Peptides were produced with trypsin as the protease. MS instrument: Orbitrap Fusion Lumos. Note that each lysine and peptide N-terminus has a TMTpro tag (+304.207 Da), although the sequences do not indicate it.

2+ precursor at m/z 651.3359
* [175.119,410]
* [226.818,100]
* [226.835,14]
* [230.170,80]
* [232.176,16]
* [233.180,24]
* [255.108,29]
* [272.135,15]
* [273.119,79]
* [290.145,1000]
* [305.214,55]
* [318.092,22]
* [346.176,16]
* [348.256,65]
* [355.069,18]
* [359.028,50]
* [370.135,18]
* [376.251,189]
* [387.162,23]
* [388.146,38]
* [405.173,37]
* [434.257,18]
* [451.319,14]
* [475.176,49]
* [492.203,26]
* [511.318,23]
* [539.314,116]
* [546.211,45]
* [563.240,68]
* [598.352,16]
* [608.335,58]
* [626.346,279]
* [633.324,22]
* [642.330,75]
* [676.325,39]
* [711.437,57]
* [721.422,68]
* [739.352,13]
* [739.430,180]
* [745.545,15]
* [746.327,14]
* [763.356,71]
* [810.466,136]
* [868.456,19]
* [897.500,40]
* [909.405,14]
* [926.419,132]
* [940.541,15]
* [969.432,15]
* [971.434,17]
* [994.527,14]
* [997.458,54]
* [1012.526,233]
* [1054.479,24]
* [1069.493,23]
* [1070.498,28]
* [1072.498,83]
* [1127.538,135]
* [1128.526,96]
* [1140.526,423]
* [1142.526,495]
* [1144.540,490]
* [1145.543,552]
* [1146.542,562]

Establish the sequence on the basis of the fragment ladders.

The precursor at m/z 651.3359 with charge 2+ has a neutral mass of 1300.657 Da.

y series from the C-terminal end, starting value H2O + H+ (19.018):
y1 175.119: +156.101 = R
y2 290.145: +115.026 = D
y3 405.173: +115.028 = D
y4 492.203: +87.030 = S
y5 563.240: +71.037 = A
y6 676.325: +113.085 = L/I
y7 763.356: +87.031 = S
y8 926.419: +163.063 = Y
From the last y ion to the whole peptide (MH+): 375.25 = A with the terminal +304.21

b ions: N-terminus first, starting mass one proton (1.007):
b1 376.251: +375.244 = A with the terminal +304.21
b2 539.314: +163.063 = Y
b3 626.346: +87.032 = S
b4 739.430: +113.084 = L/I
b5 810.466: +71.036 = A
b6 897.500: +87.034 = S
b7 1012.526: +115.026 = D
From the last b ion to the whole peptide (MH+ - H2O): 271.13 = a gap that could be D + R

The peptide AYSIASDDR is the match, with a theoretical mass of 1300.658 Da. Caveat: nothing in these steps tells L from I.

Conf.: 99%
Assignments: 175.119 [y1], 290.145 [y2], 405.173 [y3], 492.203 [y4], 563.240 [y5], 676.325 [y6], 763.356 [y7], 926.419 [y8], 376.251 [b1], 539.314 [b2], 626.346 [b3], 739.430 [b4], 810.466 [b5], 897.500 [b6], 1012.526 [b7], 272.135 [y2-H2O], 273.119 [y2-NH3], 387.162 [y3-H2O], 388.146 [y3-NH3], 475.176 [y4-NH3], 546.211 [y5-NH3], 746.327 [y7-NH3], 608.335 [b3-H2O], 721.422 [b4-H2O], 348.256 [a1], 511.318 [a2], 598.352 [a3], 711.437 [a4], 642.330 [p-H2O++], 318.092 [int(SDD)], 305.214 [cleaved tag]